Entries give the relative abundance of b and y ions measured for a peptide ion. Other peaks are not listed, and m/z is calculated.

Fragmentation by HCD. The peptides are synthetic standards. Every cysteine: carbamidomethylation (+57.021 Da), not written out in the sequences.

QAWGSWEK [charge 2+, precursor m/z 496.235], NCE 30
606.288: 100 [y5+]
792.367: 67 [y6+]
147.113: 27 [y1+]
549.267: 21 [y4+]
200.103: 15 [b2+]
276.155: 15 [y2+]
462.235: 13 [y3+]
863.405: 12 [y7+]
396.687: 11 [y6++]
386.182: 5 [b3+]
845.358: 4 [b7+]

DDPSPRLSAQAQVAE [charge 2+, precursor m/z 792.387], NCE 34
219.098: 100 [y2+]
148.060: 82 [y1+]
569.778: 75 [b11++]
534.259: 62 [b10++]
1138.549: 60 [b11+]
1266.607: 53 [b12+]
1067.512: 51 [b10+]
939.453: 37 [b9+]
231.061: 32 [b2+]
633.807: 30 [b12++]
318.166: 22 [y3+]
415.146: 21 [b4+]
683.341: 19 [b13++]
868.416: 14 [b8+]
1169.627: 12 [y11+]
328.114: 10 [b3+]
668.300: 8 [b6+]
781.384: 8 [b7+]
1365.676: 5 [b13+]
645.320: 4 [y6+]
677.360: 4 [y13++]
718.860: 3 [b14++]

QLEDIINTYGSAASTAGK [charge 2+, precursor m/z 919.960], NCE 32
1127.533: 100 [y12+]
1240.617: 83 [y13+]
749.379: 64 [y9+]
912.442: 56 [y10+]
486.219: 43 [b4+]
1013.490: 43 [y11+]
242.150: 32 [b2+]
463.251: 31 [y5+]
599.304: 29 [b5+]
534.288: 24 [y6+]
204.134: 18 [y2+]
605.325: 18 [y7+]
692.357: 18 [y8+]
371.193: 17 [b3+]
376.219: 17 [y4+]
1468.728: 15 [y15+]
1597.770: 15 [y16+]
1353.701: 14 [y14+]
275.171: 12 [y3+]
712.388: 7 [b6+]
147.113: 5 [y1+]
564.270: 2 [y12++]

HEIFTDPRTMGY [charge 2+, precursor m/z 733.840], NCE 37
724.345: 100 [y6+]
267.109: 35 [b2+]
380.193: 9 [b3+]
182.081: 7 [y1+]
372.172: 4 [b6++]
743.336: 3 [b6+]
1200.572: 3 [y10+]
1087.488: 2 [y9+]
1329.614: 2 [y11+]
527.261: 1 [b4+]